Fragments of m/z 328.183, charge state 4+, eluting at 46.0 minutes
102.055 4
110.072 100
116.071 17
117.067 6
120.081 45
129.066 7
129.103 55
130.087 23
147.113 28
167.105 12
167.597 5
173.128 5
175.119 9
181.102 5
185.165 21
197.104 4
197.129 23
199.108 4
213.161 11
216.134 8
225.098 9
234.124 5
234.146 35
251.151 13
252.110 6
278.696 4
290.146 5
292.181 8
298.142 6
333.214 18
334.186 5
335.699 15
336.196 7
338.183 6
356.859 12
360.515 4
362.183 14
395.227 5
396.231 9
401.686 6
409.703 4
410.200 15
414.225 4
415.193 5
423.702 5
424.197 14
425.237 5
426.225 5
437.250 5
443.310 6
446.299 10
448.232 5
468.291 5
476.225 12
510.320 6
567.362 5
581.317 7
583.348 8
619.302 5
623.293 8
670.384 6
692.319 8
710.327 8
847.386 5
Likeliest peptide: QIHNFSHLVSK [99%]
Modifications: none; Formula: C59H92N18O16; Theoretical neutral mass: 1308.6939 Da; Explained intensity: 68%; Bond coverage: 7 of 10; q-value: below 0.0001; Protein: Large subunit GTPase 1 homolog (LSG1, Q9H089); Protein positions: 356-366; Observed mass: 1308.703 Da; Residues the ladder does not order: Q1-I2, H3-F5
Explained peaks:
102.055 4 unknown
110.072 100 imm(H)
116.071 17 unknown
117.067 6 unknown
120.081 45 imm(F)
129.066 7 unknown
129.103 55 y1-18
130.087 23 y1-17
147.113 28 y1
167.105 12 unknown
167.597 5 unknown
173.128 5 unknown
175.119 9 unknown
181.102 5 b3-18(2+)
185.165 21 internal LV-28
197.104 4 internal SH-28
197.129 23 unknown
199.108 4 unknown
213.161 11 internal LV
216.134 8 y2-18
225.098 9 internal SH
234.124 5 unknown
234.146 35 y2
251.151 13 internal IH
252.110 6 internal HN
278.696 4 unknown
290.146 5 unknown
292.181 8 y5(2+)
298.142 6 unknown
333.214 18 y3
334.186 5 unknown
335.699 15 y6(2+)
336.196 7 unknown
338.183 6 internal SHL
356.859 12 y9(3+)
360.515 4 unknown
362.183 14 b3-17
395.227 5 unknown
396.231 9 unknown
401.686 6 unknown
409.703 4 unknown
410.200 15 unknown
414.225 4 unknown
415.193 5 unknown
423.702 5 b7-18(2+)
424.197 14 b7-17(2+)
425.237 5 unknown
426.225 5 unknown
437.250 5 internal SHLV
443.310 6 unknown
446.299 10 y4
448.232 5 unknown
468.291 5 unknown
476.225 12 b4-17
510.320 6 unknown
567.362 5 unknown
581.317 7 unknown
583.348 8 unknown
619.302 5 unknown
623.293 8 b5-17
670.384 6 y6
692.319 8 unknown
710.327 8 b6-17
847.386 5 b7-17

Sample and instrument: Species: Homo sapiens. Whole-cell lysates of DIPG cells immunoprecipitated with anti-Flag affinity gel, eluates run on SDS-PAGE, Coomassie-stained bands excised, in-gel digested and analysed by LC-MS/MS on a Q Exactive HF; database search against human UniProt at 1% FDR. Sample details: material: anti-Flag immunoprecipitate from whole-cell lysate; extract: Flag affinity pull-down, SDS-PAGE gel bands. Proteolysis was carried out with trypsin. Which instrument and fragmentation? Q Exactive HF and HCD.